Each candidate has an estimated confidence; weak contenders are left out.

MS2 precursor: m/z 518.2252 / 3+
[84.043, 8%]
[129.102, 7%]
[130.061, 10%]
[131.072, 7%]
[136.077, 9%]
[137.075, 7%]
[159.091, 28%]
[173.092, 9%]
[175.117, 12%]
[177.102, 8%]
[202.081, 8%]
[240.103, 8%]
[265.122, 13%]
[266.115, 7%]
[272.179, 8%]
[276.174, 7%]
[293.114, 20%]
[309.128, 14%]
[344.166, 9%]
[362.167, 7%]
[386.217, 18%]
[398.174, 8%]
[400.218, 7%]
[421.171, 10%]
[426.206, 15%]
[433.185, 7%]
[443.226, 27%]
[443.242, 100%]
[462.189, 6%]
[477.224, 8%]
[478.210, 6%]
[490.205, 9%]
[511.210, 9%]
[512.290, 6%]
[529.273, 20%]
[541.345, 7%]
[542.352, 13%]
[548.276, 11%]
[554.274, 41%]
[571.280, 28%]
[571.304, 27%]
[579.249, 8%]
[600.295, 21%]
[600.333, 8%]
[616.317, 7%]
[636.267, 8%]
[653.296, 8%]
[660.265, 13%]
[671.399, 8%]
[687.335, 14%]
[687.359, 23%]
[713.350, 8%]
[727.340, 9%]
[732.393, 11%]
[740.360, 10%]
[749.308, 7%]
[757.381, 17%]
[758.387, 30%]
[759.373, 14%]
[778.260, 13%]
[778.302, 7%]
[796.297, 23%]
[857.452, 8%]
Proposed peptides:
1) YEQGTGC(+57.02)WQGPNR: high
Modified residues: carbamidomethylation on C7
Chemical formula: C65H93N21O22S
Theoretical neutral mass: 1551.6525 Da
Share of listed intensity explained: 42%
Backbone bonds with an ion: 9 of 12
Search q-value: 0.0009
From protein: Glucosidase 2 subunit beta (PRKCSH, P14314)
Taxon: Homo sapiens
Residues the ladder does not order: Y1-E2, G4-T5, P11-N12
Peaks accounted for: 136.08 (immonium Y), 159.09 (immonium W), 175.12 (y1), 265.12 (a2), 293.11 (b2), 386.22 (y3), 421.17 (b3), 426.21 (y4-NH3), 443.24 (y4), 554.27 (y5-NH3), 571.30 (y5), 579.25 (b5), 636.27 (b6), 740.36 (y6-NH3), 757.38 (y6), 778.30 (b7-H2O), 796.30 (b7)

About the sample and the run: Derived from Homo sapiens. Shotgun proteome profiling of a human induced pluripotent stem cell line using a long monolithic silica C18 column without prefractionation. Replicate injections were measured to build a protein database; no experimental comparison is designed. Tryptic peptides from 4 µg cell lysate, injected onto 2 m monolithic silica C18 capillary column (100 µm i.d.), 8 h gradient at 500 nL/min, TripleTOF 5600. The sample: material: induced pluripotent stem cells; strain: 32R1-P32. Proteolysis: trypsin. MS instrument: TripleTOF 5600.